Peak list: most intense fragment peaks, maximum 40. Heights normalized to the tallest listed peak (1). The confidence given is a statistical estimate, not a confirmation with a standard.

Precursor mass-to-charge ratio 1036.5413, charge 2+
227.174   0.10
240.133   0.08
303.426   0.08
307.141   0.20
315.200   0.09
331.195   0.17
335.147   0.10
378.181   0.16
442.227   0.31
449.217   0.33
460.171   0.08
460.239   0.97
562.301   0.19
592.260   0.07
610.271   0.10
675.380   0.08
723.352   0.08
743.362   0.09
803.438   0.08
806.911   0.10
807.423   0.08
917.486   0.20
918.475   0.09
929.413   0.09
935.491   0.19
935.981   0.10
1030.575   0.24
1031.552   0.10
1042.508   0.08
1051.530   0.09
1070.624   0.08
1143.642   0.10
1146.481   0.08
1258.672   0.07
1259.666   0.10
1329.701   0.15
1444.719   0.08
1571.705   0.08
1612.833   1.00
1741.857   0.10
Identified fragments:
- y2, 307.141
- y3, 378.181
- y4, 449.217
- y5, 562.301
- y6, 675.380
- y7, 803.438
- y8, 917.486
- y9, 1030.575
- y10, 1143.642
- y11, 1258.672
- y12, 1329.701
- y13, 1444.719
- y15, 1612.833
- y15 2+, 806.911
- y16, 1741.857
- y17 2+, 935.491
- b3, 331.195
- b4, 460.239
- b7, 743.362
- b9, 929.413
- b10, 1042.508
- b4-H2O, 442.227
- II internal, 227.174
- y11 13C, 1259.666
Putative IDs: {"TTKEPADADIINQIIAAC[Carbamidomethyl]K": 0.99}
PTMs: carbamidomethylation on C18
Precursor mass error: +2.9 ppm
Bond coverage: 15 of 18
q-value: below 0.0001
Protein match: Aminotransferase (BATR1942_02230, A0ABM5LUG0)
Organism: Bacillus atrophaeus
Order not shown by the fragments: P5-A6, C18-K19

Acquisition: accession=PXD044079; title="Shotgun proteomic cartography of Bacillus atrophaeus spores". Organism of origin: Bacillus atrophaeus ATCC 9372. The sample: strain: ATCC 9372; material: spores; extract: SDS-PAGE single band, trypsin digest. Peptides were generated by digestion with trypsin. Mass spectrometer used: Q Exactive HF.